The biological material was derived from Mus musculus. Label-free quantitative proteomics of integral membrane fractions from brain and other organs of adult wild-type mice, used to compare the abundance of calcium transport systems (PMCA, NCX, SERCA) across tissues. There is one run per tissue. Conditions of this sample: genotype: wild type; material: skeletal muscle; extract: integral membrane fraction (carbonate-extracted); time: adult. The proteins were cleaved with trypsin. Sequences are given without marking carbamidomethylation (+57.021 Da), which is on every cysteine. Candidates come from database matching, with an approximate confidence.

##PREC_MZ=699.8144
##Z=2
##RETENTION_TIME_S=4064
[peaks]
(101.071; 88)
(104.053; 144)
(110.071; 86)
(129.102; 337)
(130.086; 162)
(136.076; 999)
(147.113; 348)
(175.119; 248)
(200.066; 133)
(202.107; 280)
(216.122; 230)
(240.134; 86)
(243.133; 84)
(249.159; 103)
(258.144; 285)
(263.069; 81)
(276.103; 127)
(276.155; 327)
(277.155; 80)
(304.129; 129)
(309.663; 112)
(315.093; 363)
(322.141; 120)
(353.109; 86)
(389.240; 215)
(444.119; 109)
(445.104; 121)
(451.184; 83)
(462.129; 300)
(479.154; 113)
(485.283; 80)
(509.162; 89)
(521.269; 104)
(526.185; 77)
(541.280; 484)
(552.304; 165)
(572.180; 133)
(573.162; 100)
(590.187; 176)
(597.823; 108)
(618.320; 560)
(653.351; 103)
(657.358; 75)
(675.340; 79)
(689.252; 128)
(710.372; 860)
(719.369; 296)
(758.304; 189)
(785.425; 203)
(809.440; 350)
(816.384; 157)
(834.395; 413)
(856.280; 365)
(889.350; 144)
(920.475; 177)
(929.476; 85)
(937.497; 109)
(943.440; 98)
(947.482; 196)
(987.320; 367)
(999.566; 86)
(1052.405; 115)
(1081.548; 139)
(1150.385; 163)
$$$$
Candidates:
1. [+27.9949]-GNDM[+15.9949]QVGTYIEK (prob. 0.80)
Explained peaks:
- imm. Q, 101.071
- imm. M, 104.053
- y(1)-H2O, 129.102
- y(1)-NH3, 130.086
- imm. Y, 136.076
- y(1), 147.113
- b(2), 200.066
- int IE, 243.133
- int YI-CO, 249.159
- y(2)-H2O, 258.144
- int DM[+15.9949], 263.069
- int M[+15.9949]Q, 276.103
- y(2), 276.155
- int YI, 277.155
- int GTY-H2O, 304.129
- b(3), 315.093
- int GTY, 322.141
- y(3), 389.240
- b(4)-H2O, 444.119
- b(4)-NH3, 445.104
- b(4), 462.129
- b(5)-CH4SO, 526.185
- y(4), 552.304
- b(5)-H2O, 572.180
- b(5)-NH3, 573.162
- b(5), 590.187
- y(5), 653.351
- b(6), 689.252
- y(6), 710.372
- y(7), 809.440
- y(8)-NH3, 920.475
- y(8), 937.497